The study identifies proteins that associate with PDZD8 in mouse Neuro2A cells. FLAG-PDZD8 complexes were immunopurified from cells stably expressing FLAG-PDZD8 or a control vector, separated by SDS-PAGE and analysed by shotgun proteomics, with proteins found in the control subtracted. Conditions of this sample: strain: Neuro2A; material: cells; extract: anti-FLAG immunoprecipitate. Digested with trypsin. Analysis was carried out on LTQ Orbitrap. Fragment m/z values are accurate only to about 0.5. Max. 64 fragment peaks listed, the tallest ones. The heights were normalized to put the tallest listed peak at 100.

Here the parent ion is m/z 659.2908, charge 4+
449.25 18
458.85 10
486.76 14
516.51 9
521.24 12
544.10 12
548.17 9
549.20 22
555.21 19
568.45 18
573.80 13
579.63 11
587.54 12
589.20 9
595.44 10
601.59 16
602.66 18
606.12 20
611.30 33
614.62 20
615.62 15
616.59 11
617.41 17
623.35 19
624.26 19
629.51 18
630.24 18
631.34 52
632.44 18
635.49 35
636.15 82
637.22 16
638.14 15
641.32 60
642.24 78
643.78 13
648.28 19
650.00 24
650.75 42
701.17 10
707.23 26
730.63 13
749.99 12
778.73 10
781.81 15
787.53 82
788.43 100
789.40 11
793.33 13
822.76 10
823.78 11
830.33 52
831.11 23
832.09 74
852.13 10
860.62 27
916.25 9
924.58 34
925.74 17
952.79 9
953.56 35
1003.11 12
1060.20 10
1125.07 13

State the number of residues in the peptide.
It has 23 residues.

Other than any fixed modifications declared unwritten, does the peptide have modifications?
Yes, it carries oxidation on M9.

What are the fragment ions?
y4 516.51 | y5 631.34 | y5 iso1 632.44 | b12^2 or b19^3 707.23 | y7 787.53 | b13^2 788.43 | b22^3 830.33 | b14^2 832.09 | b15^2 860.62 | b16^2 924.58 | b17^2 952.79 | b19^2 1060.20

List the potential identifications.
HFGAEYKDM[+15.9949]DSDYSGQGVDQLQK 98%

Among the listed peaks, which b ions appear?
b13, b14, b15, b16, b17, b19 and b22.

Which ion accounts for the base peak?
Assignment for m/z 788.43: b13^2, i.e. the first 13 residues (HFGAEYKDMDSDY), charge 2+.

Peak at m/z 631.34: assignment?
m/z 631.34 is labelled y5, which refers to the last 5 residues (DQLQK), charge 1+.